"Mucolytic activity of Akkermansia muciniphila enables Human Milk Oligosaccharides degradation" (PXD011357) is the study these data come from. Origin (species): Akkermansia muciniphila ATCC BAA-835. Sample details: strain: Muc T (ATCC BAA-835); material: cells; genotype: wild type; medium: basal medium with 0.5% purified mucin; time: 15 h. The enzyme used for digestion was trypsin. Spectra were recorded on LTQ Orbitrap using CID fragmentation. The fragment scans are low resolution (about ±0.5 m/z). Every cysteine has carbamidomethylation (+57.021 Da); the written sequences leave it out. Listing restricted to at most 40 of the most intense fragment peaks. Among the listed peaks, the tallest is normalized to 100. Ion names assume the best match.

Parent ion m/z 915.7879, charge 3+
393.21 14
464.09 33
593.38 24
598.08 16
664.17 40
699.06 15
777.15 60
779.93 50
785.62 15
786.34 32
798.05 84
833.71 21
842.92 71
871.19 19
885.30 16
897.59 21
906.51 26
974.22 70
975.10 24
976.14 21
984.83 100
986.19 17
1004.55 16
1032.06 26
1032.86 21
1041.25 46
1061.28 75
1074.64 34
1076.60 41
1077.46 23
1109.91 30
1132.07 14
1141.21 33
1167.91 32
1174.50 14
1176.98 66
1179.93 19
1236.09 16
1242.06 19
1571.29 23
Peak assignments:
| m/z | ion |
|---|---|
| 393.21 | y3 +MDK |
| 464.09 | y4 +A |
| 664.17 | y6 +AE |
| 777.15 | y7 +I |
| 1004.55 | y9 +NI |
| 1061.28 | y10 +G |
| 1174.50 | y11 +I |
| 974.22 | y18++ |
| 1074.64 | y20++ +TV |
| 1109.91 | y21++ +A |
| 598.08 | b6 |
| 699.06 | b7 +T |
| 798.05 | b8 +V |
| 885.30 | b9 +S |
| 1571.29 | b15 |
| 786.34 | b15++ |
| 842.92 | b16++ +I |
| 871.19 | b17++ +G |
| 984.83 | b19++ +NI |
| 1041.25 | b20++ +I |
| 1076.60 | b21++ +A |
| 1141.21 | b22++ +E |
| 1176.98 | b23++ +A |
| 986.19 | y9-H2O |
| 833.71 | b16-H2O++ |
| 1167.91 | b23-H2O++ |
Plausible peptides:
* EVAQVATVSANWDAEIGNIIAEAMDK (confident, 99%)
Elemental formula: C118H189N31O42S
Calculated mass: 2744.3327 Da
Backbone bonds with an ion: 13 of 25
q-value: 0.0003
Protein match: Chaperonin GroEL (groEL, B2UKV8)
Location: 142-167
Species: Akkermansia muciniphila